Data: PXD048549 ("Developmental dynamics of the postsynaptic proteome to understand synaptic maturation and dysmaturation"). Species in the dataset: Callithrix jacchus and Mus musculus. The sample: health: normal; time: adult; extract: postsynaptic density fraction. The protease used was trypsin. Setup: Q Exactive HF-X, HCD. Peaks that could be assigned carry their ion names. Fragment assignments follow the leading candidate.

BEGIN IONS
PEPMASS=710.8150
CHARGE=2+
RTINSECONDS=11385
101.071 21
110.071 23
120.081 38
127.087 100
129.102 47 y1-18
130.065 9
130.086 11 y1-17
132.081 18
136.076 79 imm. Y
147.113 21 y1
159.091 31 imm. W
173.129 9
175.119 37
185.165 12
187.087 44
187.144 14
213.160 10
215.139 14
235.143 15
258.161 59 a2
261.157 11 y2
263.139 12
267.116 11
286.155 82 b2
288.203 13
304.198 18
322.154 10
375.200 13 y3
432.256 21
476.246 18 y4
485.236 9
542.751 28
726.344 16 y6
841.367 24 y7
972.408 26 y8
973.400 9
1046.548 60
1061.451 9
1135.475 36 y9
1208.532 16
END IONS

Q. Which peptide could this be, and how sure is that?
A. VWYMDSYTNNK
Certainty: very high

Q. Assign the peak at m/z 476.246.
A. It is y4 at m/z 476.246: the last 4 residues (TNNK), charge 1+.

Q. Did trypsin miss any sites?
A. Count: 0.